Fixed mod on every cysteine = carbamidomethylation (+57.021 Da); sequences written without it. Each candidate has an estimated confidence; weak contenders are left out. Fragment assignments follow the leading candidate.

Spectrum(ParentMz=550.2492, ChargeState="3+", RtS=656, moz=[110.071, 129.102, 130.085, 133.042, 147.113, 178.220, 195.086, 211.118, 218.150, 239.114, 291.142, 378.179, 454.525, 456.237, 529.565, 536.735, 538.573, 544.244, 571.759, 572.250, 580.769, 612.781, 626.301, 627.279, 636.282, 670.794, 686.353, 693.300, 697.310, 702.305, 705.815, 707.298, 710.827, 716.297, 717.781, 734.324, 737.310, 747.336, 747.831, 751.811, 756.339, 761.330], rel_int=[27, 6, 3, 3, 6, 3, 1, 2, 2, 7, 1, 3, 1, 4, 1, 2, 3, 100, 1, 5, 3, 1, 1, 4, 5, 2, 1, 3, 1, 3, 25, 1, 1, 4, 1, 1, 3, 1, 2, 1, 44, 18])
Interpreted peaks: 147.113 = y1, 218.150 = y2, 378.179 = y3, 737.310 = y6, 612.781 = y10 2+, 705.815 = y12 2+, 756.339 = y13 2+, 239.114 = b2, 291.142 = b5 2+, 536.735 = b9 2+, 572.250 = b10 2+, 636.282 = b11 2+, 716.297 = b12 2+, 751.811 = b13 2+, 129.102 = y1-H2O, 130.085 = y1-NH3, 747.336 = y13-H2O 2+, 747.831 = y13-NH3 2+, 627.279 = b11-H2O 2+, 707.298 = b12-H2O 2+, 211.118 = a2, 544.244 = parent-H2O 3+, 110.071 = imm H, 133.042 = imm C(cam)
Candidates:
  HTGERPYACAQCAK (prob. 99%)
Precursor error: +0.7 ppm
Intensity explained: 84%
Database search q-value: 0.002
Precursor neutral mass: 1647.726 Da
Order not shown by the fragments: G3-E4, P6-A8

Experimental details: Sample details: run type: standard; material: synthetic tryptic peptide pool. The instrument in this experiment was Orbitrap Fusion ETD; ions were fragmented by HCD. The peptides are synthetic standards.